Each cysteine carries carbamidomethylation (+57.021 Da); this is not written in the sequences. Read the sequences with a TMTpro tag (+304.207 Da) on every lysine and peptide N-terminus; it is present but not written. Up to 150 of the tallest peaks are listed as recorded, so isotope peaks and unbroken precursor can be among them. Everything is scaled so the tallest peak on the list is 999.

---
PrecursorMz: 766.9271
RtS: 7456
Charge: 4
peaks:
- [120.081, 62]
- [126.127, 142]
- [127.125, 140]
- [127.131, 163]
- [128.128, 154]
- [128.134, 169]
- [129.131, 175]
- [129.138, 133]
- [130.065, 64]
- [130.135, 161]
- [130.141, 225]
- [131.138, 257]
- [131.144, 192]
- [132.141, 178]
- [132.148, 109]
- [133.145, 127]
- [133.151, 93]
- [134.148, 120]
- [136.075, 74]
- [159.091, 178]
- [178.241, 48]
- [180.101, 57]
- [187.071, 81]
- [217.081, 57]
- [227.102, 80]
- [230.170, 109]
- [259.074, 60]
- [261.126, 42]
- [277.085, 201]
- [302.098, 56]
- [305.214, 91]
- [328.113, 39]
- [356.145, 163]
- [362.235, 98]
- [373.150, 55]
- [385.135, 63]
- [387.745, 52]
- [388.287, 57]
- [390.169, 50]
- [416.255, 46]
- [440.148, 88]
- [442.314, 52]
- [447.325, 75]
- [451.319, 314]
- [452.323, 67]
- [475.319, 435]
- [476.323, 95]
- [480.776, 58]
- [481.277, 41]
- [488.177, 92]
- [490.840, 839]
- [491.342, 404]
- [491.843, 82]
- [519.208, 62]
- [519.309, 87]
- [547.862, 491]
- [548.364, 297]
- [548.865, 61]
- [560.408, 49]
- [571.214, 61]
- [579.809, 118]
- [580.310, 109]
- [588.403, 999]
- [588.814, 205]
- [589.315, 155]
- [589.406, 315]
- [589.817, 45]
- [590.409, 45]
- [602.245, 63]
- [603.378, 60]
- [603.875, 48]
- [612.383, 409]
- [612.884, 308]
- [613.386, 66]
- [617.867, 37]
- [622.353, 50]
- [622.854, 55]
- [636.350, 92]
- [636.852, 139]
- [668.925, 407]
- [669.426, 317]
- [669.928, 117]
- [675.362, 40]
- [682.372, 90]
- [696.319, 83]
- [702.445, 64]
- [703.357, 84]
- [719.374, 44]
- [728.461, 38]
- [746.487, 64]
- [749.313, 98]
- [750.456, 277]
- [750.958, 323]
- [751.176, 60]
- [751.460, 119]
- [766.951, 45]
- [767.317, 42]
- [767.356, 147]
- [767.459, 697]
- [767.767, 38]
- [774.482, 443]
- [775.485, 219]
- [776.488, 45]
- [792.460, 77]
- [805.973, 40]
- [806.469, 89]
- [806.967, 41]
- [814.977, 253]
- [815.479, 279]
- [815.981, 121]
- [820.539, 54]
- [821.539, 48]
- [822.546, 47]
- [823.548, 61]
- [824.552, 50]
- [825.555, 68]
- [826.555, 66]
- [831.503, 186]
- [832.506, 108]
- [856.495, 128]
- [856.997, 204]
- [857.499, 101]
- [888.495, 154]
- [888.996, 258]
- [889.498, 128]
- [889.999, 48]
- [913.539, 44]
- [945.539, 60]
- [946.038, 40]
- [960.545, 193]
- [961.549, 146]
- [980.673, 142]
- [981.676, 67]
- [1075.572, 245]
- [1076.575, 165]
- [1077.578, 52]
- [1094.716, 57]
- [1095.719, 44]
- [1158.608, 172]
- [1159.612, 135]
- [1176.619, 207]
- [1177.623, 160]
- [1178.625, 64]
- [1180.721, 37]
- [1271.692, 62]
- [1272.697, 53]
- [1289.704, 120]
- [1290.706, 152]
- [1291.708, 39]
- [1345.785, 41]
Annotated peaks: y1 451.319 | y2++ 442.314 | y3 980.673 | y3++ 490.840 | y4 1094.716 | y4++ 547.862 | y5++ 612.383 | y6++ 668.925 | y7++ 750.456 | y8++ 814.977 | y9++ 888.495 | b1 362.235 | b2 475.319 | b3 588.403 | b4 774.482 | b5 831.503 | b6 960.545 | b7 1075.572 | b8 1176.619 | b9 1289.704 | y5-H2O++ 603.378 | y8-H2O++ 805.973 | y8-NH3++ 806.469 | y9-CH4SO++ 856.495 | b8-H2O 1158.608 | b9-H2O 1271.692 | a2 447.325 | a3 560.408 | a4 746.487 | GE internal 187.071 | DT internal 217.081 | M[Oxidation]E-H2O internal 259.074 | LM[Oxidation] internal 261.126 | M[Oxidation]E internal 277.085 | GED internal 302.098 | WGE internal 373.150 | LM[Oxidation]E internal 390.169 | M[Oxidation]EY internal 440.148 | WGED internal 488.177 | immonium Y 136.075 | immonium W 159.091 | intact tag 305.214 | tag reporter 126.127 | tag reporter 127.125 | tag reporter 127.131 | tag reporter 128.128 | tag reporter 128.134 | tag reporter 129.131 | tag reporter 129.138 | tag reporter 130.135 | tag reporter 130.141 | tag reporter 131.138 | tag reporter 131.144 | tag reporter 132.141 | tag reporter 132.148 | tag reporter 133.145 | tag reporter 133.151 | tag reporter 134.148 | y1 M+1 452.323 | b2 M+1 476.323 | y3++ M+1 491.342 | y3++ M+2 491.843 | y4++ M+1 548.364 | y4++ M+2 548.865 | b3 M+1 589.406 | b3 M+2 590.409 | y5-H2O++ M+1 603.875 | y5++ M+1 612.884 | y5++ M+2 613.386 | y6++ M+1 669.426 | y6++ M+2 669.928 | y7++ M+1 750.958 | y7++ M+2 751.460 | b4 M+1 775.485 | b4 M+2 776.488 | y8-NH3++ M+1 806.967 | y8++ M+1 815.479 | y8++ M+2 815.981 | b5 M+1 832.506 | y9-CH4SO++ M+1 856.997 | y9-CH4SO++ M+2 857.499 | y9++ M+1 888.996 | y9++ M+2 889.498 | y9++ M+3 889.999 | b6 M+1 961.549 | y3 M+1 981.676 | b7 M+1 1076.575 | b7 M+2 1077.578 | y4 M+1 1095.719 | b8-H2O M+1 1159.612 | b8 M+1 1177.623 | b8 M+2 1178.625 | b9-H2O M+1 1272.697 | b9 M+1 1290.706 | b9 M+2 1291.708
Putative IDs:
* GIIWGEDTLM[Oxidation]EYLENPKK 0.99
Calculated mass: 3063.6772 Da
Precursor error: +0.7 ppm
Explained intensity: 78%
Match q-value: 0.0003
Species: Homo sapiens
Stretches of unproven order: none

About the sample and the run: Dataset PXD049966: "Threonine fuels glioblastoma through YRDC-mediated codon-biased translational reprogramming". The sample was taken from Homo sapiens. Digestion protease: trypsin. The measurements used Orbitrap Fusion Lumos as the mass spectrometer and HCD for fragmentation.